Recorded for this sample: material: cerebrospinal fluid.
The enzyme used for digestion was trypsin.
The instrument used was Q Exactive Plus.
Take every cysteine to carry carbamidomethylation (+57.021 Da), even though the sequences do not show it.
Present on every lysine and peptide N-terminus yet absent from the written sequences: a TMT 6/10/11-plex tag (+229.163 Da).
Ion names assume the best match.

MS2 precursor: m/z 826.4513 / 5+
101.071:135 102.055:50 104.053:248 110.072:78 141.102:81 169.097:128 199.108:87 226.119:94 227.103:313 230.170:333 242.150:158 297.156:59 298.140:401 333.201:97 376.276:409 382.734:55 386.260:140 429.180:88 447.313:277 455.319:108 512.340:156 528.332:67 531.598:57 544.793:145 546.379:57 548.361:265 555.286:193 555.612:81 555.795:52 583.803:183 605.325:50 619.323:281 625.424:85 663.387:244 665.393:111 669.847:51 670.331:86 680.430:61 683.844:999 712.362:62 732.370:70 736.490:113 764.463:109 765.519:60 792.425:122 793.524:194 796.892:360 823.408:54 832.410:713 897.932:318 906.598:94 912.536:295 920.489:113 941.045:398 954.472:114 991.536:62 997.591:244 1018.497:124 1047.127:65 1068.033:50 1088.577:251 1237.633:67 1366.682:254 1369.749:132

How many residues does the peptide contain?
It has 34 residues.

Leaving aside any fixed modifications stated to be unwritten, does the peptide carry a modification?
None.

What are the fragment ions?
imm. Q (101.071), imm. E (102.055), imm. M (104.053), imm. H (110.072), PA-CO internal (141.102), PA internal (169.097), EP-CO internal (199.108), PAG internal (226.119), EP internal (227.103), cleaved tag (230.170), LQ internal (242.150), PAGA internal (297.156), AEP internal (298.140), b4++ (333.201), y1 (376.276), b5++ (382.734), PEAM internal (429.180), y2 (447.313), PK internal (455.319), GPK internal (512.340), b3 (528.332), y9++ (544.793), y3 (548.361), b9++ (583.803), b10++ (619.323), LGPK internal (625.424), y4 (663.387), b4 (665.393), b11++ (683.844), b12++ (732.370), PKPAL internal (736.490), b5 (764.463), y5 (792.425), b13++ (796.892), b14-H2O++ (823.408), b14++ (832.410), b15++ (897.932), y14++ (912.536), y7 (920.489), y15++ (941.045), b16++ (954.472), y16++ (997.591), b17++ (1018.497), y17++ (1047.127), b18++ (1068.033), y9 (1088.577), b10 (1237.633), b11 (1366.682), y12 (1369.749)

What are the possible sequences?
AQVHVSEEGAEPEAMLQVLGPKPALPAGAEDTAK
Confidence: 0.99

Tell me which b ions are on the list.
b3, b4, b5, b9, b10, b11, b12, b13, b14, b15, b16, b17 and b18.

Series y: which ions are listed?
y1, y2, y3, y4, y5, y7, y9, y12, y14, y15, y16 and y17.